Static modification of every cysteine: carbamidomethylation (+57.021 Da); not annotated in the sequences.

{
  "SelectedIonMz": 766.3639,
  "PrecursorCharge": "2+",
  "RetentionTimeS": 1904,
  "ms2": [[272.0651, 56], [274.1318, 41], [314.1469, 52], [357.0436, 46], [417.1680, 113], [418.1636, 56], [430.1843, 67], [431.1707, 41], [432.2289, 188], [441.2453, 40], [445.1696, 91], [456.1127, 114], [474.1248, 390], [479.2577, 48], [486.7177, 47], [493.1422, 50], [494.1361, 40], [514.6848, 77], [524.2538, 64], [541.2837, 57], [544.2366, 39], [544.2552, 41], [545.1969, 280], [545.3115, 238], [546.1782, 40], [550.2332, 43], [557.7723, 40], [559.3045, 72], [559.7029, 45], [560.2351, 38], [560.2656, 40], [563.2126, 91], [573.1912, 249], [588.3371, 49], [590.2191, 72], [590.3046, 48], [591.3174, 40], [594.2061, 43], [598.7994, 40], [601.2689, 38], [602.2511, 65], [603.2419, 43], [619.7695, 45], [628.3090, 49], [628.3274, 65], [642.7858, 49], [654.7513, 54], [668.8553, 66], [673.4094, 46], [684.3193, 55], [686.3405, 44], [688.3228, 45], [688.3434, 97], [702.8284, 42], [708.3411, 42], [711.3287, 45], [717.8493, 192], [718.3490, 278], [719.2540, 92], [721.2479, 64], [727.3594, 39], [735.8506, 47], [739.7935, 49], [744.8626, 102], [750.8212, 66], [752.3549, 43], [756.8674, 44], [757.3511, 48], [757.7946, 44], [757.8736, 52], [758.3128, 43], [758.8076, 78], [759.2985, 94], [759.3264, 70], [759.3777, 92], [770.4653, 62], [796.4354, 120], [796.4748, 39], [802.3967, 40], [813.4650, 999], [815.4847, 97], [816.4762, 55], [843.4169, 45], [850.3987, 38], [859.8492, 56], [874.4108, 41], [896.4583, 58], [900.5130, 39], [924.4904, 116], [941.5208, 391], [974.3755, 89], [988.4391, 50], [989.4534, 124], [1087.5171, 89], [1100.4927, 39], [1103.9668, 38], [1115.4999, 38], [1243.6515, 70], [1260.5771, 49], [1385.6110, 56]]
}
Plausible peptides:
* ECSDVQPK(+43.01)LWAR (tentative)
Peak identities: y6 at 813.47, y7 at 941.52, b4-H2O at 474.12, b5-H2O at 573.19, y4 at 545.31, y3 at 432.23, y6-NH3 at 796.44, y7-NH3 at 924.49, b6 at 719.25, int. SDVQ at 430.18, b2-H2O at 272.07, prec-H2O^2 at 757.35, b9 at 1100.49

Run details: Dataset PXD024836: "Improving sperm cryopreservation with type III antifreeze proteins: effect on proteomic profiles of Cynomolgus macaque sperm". Recorded for this sample: organism: Macaca fascicularis; material: sperm. The protease here was trypsin. Recorded on timsTOF Pro.